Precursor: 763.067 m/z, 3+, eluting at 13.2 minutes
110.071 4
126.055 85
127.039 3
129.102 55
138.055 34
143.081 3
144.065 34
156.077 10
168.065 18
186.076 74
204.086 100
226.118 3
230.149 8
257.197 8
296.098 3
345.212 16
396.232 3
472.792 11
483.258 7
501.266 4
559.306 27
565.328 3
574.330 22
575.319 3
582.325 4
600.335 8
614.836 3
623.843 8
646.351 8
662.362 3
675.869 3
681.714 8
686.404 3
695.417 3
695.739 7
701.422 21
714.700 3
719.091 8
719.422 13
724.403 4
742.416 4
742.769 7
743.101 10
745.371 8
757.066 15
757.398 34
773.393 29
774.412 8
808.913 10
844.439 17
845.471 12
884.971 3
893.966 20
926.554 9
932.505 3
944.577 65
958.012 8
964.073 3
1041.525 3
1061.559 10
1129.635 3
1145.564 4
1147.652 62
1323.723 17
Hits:
1. EDKKVAAPSDGKTDAKAGKNEK [90%]
Share of listed intensity explained: 28%; Measured neutral mass: 2286.179 Da; Order taken from the database: E1-D2, P8-D10, G11-K12, T13-D14, A15-K16, G18-K22
Peaks accounted for:
y1-H2O+ 129.102
b4-H2O+ 483.258
b4+ 501.266
y5+ 575.319
b5-H2O+ 582.325
b5+ 600.335
y12-H2O++ 614.836
y12++ 623.843
y6+ 646.351
y20+++ 681.714
b7-H2O+ 724.403
b7+ 742.416
precursor-H2O+++ 757.066
precursor-NH3+++ 757.398
y15++ 773.393
y16++ 808.913
y17++ 844.439
y8+ 845.471
y18-H2O++ 884.971
y18++ 893.966
y19++ 958.012
b10+ 1041.525
y10+ 1061.559

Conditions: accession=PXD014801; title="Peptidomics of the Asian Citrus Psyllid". The sample was prepared from Diaphorina citri. No protease digestion was performed before the peptides were measured. Spectra were acquired on Orbitrap Fusion Lumos.